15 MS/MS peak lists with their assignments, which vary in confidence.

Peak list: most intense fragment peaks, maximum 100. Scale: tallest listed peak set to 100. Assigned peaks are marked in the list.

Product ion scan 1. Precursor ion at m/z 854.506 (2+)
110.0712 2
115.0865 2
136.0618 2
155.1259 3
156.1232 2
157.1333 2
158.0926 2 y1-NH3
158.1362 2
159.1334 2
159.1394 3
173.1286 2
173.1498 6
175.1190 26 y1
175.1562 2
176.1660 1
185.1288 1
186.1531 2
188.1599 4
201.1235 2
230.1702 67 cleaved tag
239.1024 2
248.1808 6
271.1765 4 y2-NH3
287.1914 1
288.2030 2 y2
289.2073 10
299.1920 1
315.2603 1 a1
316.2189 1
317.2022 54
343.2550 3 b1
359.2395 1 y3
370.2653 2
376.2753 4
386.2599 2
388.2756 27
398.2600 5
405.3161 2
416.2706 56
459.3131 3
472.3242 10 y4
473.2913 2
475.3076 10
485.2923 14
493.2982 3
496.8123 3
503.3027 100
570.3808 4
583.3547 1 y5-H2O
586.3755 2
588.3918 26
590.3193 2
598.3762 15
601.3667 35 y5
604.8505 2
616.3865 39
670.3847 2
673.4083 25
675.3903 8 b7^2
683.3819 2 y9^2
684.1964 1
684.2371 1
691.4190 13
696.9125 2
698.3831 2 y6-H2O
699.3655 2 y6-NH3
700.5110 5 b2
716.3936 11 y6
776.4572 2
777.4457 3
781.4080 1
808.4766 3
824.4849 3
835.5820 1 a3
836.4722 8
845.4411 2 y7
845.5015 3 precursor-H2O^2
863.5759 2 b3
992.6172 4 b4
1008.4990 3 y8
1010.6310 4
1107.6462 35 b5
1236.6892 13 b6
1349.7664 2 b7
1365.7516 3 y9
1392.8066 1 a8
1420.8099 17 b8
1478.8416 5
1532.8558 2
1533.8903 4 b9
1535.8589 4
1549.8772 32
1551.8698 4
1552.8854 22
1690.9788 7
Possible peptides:
#1 [+229.1629]-LK[+229.1629]YEN[+0.9840]ELALR (confident, 99%)
Theoretical neutral mass: 1706.9973 Da | Explained intensity: 32%

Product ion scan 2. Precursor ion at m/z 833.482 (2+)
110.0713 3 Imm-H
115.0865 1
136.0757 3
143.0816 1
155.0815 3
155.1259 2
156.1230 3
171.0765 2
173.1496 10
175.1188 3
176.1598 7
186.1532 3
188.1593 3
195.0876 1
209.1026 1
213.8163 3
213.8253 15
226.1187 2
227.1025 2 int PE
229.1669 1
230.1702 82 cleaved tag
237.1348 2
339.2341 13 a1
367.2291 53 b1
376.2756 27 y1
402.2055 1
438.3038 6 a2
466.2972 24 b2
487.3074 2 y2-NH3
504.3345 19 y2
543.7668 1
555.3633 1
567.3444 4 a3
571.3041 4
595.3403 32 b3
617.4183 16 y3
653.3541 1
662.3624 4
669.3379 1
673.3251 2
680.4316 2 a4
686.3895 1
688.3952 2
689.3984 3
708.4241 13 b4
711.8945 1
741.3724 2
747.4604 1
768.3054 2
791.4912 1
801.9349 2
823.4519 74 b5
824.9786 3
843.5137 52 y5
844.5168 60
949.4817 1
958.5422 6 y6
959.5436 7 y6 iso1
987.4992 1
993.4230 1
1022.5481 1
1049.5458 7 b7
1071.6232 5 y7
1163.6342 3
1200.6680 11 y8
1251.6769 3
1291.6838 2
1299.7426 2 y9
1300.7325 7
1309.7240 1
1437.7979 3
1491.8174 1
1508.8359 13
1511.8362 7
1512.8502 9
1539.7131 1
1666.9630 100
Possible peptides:
#1 [+229.1629]-HVEIDPEIQK[+229.1629] (confident, 99%)
Theoretical neutral mass: 1664.9503 Da | Explained intensity: 60% | Protein: Keratin, type II cytoskeletal 4 (KRT4, P19013) | Location: 123-132

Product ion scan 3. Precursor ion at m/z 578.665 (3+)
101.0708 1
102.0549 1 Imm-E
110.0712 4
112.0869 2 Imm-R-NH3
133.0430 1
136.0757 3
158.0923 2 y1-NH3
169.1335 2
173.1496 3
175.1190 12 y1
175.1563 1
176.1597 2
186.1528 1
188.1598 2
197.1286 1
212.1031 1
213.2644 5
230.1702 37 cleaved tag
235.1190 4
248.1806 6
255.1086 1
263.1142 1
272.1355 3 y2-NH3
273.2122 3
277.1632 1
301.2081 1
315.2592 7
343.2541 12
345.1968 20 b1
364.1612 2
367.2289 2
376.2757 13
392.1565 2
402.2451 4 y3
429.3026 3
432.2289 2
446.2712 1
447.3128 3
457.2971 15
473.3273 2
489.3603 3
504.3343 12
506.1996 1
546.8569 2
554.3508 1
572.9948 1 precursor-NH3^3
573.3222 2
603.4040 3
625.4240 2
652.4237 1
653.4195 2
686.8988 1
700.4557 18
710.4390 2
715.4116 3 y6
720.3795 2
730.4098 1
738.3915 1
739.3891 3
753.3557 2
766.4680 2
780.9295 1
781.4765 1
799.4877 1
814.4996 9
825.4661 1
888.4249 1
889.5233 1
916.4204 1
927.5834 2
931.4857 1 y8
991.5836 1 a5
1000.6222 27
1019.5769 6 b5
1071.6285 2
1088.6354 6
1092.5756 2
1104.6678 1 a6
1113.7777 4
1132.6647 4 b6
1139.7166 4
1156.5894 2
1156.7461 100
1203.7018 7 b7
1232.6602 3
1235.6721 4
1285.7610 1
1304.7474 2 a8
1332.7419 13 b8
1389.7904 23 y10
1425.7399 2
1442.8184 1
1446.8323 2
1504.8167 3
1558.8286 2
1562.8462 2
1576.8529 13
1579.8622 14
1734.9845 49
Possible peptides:
#1 [+229.1629]-N[+0.9840]TK[+229.1629]SEIAELNR (confident, 99%)
Theoretical neutral mass: 1732.9725 Da | Explained intensity: 25% | Protein: Keratin, type II cytoskeletal 4 (KRT4, P19013) | Location: 350-360

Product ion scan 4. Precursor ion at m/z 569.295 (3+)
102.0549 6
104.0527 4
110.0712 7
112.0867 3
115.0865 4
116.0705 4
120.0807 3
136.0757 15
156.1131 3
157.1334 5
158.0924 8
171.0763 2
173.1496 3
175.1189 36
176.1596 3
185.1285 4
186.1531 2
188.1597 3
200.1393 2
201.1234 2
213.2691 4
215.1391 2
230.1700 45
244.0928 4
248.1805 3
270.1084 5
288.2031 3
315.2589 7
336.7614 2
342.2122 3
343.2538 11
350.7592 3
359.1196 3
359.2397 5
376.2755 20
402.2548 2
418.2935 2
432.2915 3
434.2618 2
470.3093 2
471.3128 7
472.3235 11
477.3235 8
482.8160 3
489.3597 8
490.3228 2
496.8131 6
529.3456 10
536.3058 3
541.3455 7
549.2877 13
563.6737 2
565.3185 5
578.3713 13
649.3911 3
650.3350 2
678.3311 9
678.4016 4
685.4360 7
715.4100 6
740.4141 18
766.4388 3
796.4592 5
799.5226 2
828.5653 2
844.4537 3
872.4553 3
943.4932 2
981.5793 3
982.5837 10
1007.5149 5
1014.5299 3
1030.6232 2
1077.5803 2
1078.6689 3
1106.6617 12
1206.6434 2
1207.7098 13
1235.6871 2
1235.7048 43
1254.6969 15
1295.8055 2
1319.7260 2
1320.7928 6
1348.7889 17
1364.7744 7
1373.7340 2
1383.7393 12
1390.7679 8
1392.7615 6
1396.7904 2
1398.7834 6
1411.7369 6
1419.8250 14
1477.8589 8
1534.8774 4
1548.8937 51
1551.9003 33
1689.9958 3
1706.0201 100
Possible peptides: no reliable match

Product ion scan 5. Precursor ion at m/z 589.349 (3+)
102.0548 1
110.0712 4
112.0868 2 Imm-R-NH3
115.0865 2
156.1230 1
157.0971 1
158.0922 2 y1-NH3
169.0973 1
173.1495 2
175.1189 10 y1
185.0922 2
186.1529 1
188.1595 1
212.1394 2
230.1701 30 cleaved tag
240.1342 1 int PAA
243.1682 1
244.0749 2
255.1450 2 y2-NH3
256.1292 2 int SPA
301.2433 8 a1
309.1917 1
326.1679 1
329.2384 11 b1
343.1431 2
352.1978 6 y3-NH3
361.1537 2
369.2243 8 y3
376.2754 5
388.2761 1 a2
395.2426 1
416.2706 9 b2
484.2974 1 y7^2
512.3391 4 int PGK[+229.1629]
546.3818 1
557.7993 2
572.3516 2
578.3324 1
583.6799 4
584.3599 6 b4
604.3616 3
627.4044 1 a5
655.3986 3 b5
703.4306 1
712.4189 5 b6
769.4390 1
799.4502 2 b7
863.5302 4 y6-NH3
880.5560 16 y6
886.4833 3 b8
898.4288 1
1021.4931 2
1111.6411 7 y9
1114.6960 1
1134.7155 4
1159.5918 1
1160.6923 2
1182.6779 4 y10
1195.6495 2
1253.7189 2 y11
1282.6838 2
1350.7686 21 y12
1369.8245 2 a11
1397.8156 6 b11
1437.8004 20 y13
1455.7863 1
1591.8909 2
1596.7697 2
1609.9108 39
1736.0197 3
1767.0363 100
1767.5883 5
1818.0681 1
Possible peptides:
#1 [+229.1629]-VSPAAGSSPGK[+229.1629]PPR (confident, 99%)
Theoretical neutral mass: 1765.0252 Da | Explained intensity: 48% | Protein: Cystatin-C (CST3, P01034) | Location: 21-34

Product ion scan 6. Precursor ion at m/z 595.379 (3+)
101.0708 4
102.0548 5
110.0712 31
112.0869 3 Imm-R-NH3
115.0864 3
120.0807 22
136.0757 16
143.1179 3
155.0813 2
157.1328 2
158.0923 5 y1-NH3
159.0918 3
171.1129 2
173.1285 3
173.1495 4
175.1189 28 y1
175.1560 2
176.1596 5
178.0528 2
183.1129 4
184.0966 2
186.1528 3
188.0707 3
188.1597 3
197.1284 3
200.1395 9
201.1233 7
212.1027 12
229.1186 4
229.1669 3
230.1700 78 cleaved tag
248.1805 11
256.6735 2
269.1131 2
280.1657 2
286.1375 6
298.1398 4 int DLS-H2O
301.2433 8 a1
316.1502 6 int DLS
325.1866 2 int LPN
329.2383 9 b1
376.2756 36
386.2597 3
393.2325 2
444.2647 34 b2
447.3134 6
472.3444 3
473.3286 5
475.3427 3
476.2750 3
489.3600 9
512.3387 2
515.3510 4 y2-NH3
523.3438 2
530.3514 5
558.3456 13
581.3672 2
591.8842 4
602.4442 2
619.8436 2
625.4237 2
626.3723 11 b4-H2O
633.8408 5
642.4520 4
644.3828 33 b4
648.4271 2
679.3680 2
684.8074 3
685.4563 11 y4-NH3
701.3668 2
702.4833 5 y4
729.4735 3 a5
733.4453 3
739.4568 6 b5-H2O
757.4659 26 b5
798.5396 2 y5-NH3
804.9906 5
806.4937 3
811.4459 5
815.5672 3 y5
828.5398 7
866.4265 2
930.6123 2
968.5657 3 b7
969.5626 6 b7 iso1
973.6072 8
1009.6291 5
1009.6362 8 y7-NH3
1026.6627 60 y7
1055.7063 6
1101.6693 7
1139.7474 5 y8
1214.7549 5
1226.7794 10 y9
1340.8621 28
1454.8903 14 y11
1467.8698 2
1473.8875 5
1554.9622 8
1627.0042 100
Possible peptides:
#1 [+229.1629]-VDLSLPNIGIK[+229.1629]R picked at isotope +1 (confident, 99%)
Theoretical neutral mass: 1782.1133 Da | Explained intensity: 43% | Protein: Mevalonate kinase (MVK, Q03426) | Location: 49-60

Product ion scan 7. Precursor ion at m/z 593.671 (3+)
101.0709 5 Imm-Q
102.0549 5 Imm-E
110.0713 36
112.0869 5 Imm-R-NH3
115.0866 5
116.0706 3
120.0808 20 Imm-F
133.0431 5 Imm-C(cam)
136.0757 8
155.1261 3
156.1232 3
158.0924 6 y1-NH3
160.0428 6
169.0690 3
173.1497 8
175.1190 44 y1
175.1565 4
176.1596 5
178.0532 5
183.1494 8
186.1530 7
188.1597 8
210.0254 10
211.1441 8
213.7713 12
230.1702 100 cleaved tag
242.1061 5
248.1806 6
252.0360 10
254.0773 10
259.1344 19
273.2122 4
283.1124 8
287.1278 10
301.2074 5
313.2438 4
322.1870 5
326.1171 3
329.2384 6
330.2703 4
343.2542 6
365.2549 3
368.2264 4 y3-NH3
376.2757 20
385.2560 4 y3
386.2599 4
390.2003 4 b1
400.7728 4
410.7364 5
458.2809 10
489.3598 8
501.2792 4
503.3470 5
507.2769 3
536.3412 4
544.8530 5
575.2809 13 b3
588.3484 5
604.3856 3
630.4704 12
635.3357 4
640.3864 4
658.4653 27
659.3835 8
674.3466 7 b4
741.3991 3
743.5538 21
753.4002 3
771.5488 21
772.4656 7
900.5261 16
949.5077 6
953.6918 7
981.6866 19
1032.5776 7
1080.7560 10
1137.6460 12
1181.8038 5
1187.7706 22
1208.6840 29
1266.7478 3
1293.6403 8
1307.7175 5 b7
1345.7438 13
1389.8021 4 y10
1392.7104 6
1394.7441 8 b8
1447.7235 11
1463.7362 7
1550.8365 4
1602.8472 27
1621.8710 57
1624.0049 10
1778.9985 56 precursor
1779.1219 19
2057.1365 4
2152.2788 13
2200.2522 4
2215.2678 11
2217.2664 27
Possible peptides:
#1 [+229.1629]-C[+57.0215]GQVFEK[+229.1629]SPLR (tentative, 60%)

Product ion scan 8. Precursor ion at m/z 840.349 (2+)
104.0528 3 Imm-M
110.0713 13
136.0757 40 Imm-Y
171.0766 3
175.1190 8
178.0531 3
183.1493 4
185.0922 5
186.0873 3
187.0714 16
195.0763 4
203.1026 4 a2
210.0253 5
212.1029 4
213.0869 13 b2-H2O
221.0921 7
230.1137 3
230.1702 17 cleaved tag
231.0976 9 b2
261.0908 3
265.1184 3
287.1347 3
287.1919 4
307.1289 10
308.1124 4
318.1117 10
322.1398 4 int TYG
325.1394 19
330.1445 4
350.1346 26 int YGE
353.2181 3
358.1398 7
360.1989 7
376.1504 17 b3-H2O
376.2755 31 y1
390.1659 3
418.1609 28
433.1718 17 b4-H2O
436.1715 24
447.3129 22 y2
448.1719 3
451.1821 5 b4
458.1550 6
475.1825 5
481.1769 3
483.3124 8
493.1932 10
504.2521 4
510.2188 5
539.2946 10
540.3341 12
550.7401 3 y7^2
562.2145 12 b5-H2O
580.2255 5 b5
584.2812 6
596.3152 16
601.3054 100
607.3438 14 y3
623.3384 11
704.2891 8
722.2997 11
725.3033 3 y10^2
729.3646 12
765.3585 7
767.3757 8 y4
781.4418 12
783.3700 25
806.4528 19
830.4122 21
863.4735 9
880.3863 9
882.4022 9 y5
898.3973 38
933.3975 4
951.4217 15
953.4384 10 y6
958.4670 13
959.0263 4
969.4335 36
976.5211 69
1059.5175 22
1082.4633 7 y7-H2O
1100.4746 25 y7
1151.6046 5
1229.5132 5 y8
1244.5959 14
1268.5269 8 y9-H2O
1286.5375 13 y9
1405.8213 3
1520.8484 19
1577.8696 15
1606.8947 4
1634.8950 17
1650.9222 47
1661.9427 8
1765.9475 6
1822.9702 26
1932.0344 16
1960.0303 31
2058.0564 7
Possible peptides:
#1 ETYGEM[+15.9949]ADC[+57.0215]C[+57.0215]AK[+229.1629] (confident, 99%)
Theoretical neutral mass: 1678.6840 Da | Explained intensity: 26% | Protein: Albumin (ALB, P02768) | Location: 106-117

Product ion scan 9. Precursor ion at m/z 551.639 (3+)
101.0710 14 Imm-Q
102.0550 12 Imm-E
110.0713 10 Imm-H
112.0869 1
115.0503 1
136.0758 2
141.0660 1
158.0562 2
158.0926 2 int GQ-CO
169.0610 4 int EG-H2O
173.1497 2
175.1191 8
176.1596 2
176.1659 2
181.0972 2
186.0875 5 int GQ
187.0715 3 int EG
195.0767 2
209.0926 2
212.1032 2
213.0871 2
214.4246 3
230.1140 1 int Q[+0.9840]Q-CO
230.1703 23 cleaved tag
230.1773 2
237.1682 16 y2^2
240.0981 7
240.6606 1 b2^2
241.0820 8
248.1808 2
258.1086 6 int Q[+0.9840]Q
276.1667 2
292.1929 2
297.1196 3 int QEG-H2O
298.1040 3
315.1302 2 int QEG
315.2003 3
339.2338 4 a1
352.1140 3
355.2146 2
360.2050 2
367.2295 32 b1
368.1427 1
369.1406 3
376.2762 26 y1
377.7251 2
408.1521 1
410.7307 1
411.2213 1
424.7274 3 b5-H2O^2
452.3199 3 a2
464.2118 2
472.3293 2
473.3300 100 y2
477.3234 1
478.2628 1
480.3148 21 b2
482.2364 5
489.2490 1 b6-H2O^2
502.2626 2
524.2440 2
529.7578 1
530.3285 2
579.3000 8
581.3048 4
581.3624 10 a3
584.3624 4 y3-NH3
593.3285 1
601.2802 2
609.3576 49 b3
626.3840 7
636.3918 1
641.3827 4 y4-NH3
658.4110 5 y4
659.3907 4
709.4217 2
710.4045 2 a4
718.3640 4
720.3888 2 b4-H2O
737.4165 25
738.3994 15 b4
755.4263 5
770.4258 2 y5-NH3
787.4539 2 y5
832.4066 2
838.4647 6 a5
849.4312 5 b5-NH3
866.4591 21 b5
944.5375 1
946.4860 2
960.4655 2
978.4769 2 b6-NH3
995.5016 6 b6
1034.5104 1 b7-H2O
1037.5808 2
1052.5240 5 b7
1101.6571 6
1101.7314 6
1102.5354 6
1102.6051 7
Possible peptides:
#1 [+229.1629]-HLEQ[+0.9840]QEGQPK[+229.1629] (tentative, 60%)
#2 [+229.1629]-HLEQQ[+0.9840]EGQPK[+229.1629] (doubtful, 35%)
Protein: Involucrin (IVL, P07476) | Location: 315-324

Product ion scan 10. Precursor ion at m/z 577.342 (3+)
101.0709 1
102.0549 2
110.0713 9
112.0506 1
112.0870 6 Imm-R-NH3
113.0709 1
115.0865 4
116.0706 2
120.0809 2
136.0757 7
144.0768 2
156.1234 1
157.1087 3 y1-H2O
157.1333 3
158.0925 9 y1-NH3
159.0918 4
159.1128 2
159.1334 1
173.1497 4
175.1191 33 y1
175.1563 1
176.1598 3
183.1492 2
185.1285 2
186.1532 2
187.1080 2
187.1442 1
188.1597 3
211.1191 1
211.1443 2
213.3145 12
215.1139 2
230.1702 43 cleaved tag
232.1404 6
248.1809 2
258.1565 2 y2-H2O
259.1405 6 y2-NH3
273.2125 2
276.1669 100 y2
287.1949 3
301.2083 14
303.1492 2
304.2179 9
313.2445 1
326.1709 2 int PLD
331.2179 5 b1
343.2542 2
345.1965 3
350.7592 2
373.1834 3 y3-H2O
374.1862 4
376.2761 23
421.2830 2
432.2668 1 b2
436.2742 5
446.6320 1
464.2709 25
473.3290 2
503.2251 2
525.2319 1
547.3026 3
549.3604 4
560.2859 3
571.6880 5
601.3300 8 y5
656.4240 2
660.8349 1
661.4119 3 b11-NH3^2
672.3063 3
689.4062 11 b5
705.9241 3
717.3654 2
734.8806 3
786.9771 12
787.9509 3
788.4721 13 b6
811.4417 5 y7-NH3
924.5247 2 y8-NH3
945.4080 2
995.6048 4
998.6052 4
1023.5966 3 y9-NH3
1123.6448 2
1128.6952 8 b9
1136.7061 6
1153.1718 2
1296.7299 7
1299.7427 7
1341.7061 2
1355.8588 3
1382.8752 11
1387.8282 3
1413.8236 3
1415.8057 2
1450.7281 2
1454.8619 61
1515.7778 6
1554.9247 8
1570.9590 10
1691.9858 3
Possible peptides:
#1 [+229.1629]-TTGSIVIARPLDTR picked at isotope +1 (confident, 99%)
Theoretical neutral mass: 1728.0097 Da | Explained intensity: 41% | Protein: Protocadherin Fat 2 (FAT2, Q9NYQ8) | Location: 1398-1411

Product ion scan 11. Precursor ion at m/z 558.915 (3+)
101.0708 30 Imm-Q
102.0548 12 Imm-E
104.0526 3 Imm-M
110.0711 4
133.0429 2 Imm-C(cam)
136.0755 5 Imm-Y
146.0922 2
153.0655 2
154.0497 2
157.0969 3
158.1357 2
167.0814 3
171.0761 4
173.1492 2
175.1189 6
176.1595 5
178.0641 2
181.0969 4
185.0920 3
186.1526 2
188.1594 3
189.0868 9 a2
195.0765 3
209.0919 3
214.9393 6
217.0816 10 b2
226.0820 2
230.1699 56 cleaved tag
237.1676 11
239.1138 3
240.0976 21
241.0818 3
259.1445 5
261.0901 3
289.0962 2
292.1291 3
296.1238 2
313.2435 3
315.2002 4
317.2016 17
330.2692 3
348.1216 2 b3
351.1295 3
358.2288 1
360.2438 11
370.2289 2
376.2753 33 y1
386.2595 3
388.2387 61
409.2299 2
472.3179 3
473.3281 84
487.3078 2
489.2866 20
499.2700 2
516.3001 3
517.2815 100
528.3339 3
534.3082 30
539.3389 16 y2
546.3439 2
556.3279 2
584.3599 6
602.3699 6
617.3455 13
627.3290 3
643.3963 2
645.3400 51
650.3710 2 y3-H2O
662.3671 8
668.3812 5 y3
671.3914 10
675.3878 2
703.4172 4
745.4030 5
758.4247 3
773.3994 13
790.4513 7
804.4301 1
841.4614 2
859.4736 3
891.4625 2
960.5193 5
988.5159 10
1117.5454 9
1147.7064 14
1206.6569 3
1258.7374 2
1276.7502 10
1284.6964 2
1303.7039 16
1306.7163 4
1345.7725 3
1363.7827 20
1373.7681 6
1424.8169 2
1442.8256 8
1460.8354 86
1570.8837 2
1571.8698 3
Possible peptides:
#1 SEMEC[+57.0215]QNQEYK[+229.1629] (tentative, 60%)

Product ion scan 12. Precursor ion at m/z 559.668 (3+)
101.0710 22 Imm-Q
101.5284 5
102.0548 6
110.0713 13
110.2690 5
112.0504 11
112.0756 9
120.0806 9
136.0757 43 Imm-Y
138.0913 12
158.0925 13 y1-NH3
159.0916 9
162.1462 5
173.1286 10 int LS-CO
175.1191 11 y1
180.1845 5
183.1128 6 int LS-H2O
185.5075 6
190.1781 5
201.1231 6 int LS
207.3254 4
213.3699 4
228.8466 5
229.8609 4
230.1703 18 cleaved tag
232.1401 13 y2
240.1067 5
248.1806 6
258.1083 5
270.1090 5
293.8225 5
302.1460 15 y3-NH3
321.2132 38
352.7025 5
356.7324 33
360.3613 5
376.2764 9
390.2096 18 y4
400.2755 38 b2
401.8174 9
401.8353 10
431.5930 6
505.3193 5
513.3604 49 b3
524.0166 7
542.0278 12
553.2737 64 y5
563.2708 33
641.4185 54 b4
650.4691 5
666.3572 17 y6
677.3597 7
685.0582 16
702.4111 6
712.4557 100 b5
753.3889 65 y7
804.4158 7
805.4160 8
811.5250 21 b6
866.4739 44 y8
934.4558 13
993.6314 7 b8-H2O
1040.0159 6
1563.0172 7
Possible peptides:
#1 [+229.1629]-VAIQAVLSLYASGR (confident, 99%)
Theoretical neutral mass: 1675.9824 Da | Explained intensity: 62%

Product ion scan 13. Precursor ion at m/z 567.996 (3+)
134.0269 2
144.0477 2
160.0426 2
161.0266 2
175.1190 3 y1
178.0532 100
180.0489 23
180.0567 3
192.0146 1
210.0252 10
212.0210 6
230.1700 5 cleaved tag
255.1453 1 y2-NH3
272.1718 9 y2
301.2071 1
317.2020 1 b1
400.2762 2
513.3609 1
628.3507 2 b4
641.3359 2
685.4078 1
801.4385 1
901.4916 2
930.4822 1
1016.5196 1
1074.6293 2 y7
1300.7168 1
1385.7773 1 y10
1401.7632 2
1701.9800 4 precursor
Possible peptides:
#1 [+229.1629]-SPVDIC[+57.0215]TAK[+229.1629]PR (leaning, 80%)

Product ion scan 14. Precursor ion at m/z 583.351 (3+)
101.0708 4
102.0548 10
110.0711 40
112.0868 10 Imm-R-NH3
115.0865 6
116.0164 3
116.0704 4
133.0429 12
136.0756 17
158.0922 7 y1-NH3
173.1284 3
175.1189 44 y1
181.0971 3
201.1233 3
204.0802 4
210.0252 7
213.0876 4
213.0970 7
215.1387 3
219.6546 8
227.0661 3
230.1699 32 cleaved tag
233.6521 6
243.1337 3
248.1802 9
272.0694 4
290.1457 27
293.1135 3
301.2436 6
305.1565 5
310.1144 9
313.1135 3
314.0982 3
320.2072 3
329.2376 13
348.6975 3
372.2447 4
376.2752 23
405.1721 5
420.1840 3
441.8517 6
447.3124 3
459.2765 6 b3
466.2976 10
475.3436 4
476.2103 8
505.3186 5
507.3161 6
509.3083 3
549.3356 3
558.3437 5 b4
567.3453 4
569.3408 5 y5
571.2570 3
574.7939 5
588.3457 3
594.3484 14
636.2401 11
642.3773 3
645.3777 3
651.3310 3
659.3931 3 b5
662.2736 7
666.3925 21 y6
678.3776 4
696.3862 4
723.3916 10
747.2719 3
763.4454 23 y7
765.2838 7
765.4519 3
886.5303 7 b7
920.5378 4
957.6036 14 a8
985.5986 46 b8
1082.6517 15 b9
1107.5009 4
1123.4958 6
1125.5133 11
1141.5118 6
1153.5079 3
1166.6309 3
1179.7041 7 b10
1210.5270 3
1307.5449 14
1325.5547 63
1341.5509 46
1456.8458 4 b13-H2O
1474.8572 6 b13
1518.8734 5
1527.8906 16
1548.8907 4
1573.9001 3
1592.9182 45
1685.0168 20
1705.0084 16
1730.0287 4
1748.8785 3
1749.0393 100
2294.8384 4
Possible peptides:
#1 [+229.1629]-GATVTR[+14.0157]GVPPPPTVR (fairly confident, 85%)
Theoretical neutral mass: 1747.0307 Da | Explained intensity: 24% | Protein: KH domain-containing, RNA-binding, signal transduction-associated protein 1 (KHDRBS1, Q07666) | Location: 326-340

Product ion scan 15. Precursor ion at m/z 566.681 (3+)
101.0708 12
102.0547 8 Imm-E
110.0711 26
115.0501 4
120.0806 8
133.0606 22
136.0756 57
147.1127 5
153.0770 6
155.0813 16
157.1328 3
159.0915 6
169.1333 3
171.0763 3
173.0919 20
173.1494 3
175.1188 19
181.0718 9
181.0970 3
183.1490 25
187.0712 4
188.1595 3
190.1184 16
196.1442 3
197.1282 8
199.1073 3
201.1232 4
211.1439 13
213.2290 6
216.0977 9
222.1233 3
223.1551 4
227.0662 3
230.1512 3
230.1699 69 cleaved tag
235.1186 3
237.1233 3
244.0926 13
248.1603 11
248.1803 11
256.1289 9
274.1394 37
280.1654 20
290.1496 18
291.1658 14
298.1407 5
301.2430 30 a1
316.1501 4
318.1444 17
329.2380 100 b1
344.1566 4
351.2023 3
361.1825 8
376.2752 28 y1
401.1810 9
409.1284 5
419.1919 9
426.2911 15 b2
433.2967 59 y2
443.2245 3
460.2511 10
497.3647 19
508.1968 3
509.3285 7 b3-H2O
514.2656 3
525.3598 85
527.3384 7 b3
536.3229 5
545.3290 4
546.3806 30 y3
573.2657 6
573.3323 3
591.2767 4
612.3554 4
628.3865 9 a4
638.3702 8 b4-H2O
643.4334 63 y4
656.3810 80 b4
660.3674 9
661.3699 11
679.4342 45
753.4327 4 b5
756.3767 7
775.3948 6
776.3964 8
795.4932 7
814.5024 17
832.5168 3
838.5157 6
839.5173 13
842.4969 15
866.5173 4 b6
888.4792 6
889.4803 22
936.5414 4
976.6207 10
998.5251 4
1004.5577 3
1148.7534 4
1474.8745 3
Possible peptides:
#1 [+229.1629]-VPTEPLSTPLGK[+229.1629] picked at isotope +1 (confident, 99%)
Theoretical neutral mass: 1696.0177 Da | Explained intensity: 37% | Protein: V-set and immunoglobulin domain-containing protein 2 (VSIG2, Q96IQ7) | Location: 28-39

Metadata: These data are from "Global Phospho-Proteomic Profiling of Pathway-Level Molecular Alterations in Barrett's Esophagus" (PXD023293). Sample from Homo sapiens. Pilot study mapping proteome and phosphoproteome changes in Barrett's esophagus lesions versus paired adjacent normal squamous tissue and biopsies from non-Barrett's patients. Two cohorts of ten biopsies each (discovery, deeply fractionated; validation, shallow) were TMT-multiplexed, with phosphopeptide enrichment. Proteins were digested with trypsin. MS used: Q Exactive HF-X. Multiply charged fragments may be listed at their singly charged m/z, since the data were charge-deconvoluted.